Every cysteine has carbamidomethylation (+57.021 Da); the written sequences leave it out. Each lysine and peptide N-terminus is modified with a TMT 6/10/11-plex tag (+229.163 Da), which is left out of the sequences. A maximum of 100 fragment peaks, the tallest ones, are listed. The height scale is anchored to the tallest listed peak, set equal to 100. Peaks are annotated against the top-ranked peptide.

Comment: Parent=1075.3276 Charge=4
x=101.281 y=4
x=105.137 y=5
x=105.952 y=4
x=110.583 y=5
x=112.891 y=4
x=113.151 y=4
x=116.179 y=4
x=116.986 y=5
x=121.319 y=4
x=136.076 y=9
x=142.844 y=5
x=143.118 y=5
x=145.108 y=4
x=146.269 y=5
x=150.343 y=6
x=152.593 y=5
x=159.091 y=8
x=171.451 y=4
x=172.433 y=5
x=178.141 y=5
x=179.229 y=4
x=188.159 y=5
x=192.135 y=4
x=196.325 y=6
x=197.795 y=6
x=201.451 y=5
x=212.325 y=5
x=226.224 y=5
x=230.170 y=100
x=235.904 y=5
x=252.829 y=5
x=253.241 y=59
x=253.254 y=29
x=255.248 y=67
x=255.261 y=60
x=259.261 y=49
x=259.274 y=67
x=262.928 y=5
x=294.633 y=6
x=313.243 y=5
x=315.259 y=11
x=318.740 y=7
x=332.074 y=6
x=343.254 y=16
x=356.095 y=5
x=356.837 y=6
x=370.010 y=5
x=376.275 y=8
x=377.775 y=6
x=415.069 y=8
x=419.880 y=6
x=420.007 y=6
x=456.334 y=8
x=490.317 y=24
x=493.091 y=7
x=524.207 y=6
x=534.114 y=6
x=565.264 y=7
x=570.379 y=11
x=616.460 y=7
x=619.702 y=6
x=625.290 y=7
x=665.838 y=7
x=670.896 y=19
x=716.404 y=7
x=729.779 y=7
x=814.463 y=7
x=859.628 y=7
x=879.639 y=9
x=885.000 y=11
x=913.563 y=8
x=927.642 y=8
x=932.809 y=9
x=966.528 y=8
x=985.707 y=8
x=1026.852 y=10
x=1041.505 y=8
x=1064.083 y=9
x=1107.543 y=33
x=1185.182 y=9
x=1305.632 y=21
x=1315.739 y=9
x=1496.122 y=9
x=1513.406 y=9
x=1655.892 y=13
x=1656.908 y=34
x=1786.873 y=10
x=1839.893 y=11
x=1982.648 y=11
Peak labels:
- Y immonium, 136.076
- W immonium, 159.091
- whole tag, 230.170
- a1, 315.259
- b1, 343.254
- y1, 376.275
- b2, 456.334
- y2, 490.317
- b3, 570.379
- b8 2+, 670.896
- b11 2+, 885.000
- b4, 927.642
- b12 2+, 966.528
- y7, 1107.543
- y9, 1305.632
- b10, 1655.892
Interpretation: LINKPSNDWEIYYWAIGNKPTPEEFDNK, probability 0.90
Mods: only the fixed ones | Elemental formula: C189[13C]16H305N41[15N]4O55 | Calculated monoisotopic mass: 4297.2871 Da | Mass error: -1.3 ppm | Bond coverage: 12 of 27 | Protein's organism: Mytilus galloprovincialis | Residues whose order the peaks leave open: P5-D8, W9-E10, Y13-K19, P20-T21, P22-D26

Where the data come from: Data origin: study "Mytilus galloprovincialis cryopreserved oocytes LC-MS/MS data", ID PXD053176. This sample is of Mytilus galloprovincialis origin. The sample: material: oocytes; multiplexed conditions: seawater control, DMSO 1.5 M, ethylene glycol 1.5 M, each cryoprotectant with flash freezing or monitored slow freezing; fraction: 7. Digestion protease: trypsin. The instrument used was LTQ Orbitrap Elite.